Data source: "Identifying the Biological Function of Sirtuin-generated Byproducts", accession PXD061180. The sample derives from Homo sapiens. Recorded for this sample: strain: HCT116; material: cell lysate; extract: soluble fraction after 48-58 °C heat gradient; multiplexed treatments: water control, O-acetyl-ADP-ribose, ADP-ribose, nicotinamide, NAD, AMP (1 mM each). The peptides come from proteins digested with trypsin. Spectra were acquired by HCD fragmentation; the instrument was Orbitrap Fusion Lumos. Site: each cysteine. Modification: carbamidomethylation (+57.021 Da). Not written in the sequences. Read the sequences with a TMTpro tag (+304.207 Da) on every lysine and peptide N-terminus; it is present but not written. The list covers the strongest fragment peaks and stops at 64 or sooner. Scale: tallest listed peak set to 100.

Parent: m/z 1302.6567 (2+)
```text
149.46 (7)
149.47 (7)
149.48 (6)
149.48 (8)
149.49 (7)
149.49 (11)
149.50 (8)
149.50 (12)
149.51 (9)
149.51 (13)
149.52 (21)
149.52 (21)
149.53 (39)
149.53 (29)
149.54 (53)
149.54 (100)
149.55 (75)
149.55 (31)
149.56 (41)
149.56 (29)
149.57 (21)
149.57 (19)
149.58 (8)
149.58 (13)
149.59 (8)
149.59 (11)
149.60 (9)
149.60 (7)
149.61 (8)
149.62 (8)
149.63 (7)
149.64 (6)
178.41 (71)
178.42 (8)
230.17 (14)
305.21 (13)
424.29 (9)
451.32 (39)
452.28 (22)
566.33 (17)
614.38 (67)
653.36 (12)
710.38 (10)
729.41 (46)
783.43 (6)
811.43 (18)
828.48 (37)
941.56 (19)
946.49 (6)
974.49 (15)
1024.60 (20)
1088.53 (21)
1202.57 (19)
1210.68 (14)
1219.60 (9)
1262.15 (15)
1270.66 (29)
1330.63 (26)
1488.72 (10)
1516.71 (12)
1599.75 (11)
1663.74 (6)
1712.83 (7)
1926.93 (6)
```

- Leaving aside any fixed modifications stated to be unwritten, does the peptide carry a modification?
  Yes, specifically oxidation on M11.

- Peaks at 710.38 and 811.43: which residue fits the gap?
  A gap of 101.05 fits threonine (T), residue mass 101.05.

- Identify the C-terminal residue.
  That is lysine (K).

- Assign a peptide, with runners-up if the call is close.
  - FNSGTYNNQWM[+15.9949]IVDYK	0.99

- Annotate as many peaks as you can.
  614.38 (y2+); 729.41 (y3+); 451.32 (y1+); 828.48 (y4+); 1270.66 (p-CH4SO++); 1330.63 (b9+); 452.28 (b1+); 1088.53 (b7+); 1024.60 (y6-CH4SO+); 941.56 (y5+); 1202.57 (b8+); 811.43 (b5+); 566.33 (b2+); 974.49 (b6+); 1210.68 (y7-CH4SO+); 305.21 (tag ion); 1516.71 (b10+); 653.36 (b3+); 1599.75 (b11-CH4SO+); 1488.72 (a10+); 710.38 (b4+); 424.29 (a1+); 1712.83 (b12-CH4SO+); 1926.93 (b14-CH4SO+); 946.49 (a6+); 783.43 (a5+); 1663.74 (b11+)

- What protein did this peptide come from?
  Putative phospholipase B-like 2 (PLBD2, Q8NHP8), residues 369 to 384.

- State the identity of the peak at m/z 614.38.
  mz=614.38; ion=y2+; description=the last 2 residues (YK), charge 1+

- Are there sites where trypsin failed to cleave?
  It has none.

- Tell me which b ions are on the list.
  b1, b2, b3, b4, b5, b6, b7, b8, b9, b10 and b11.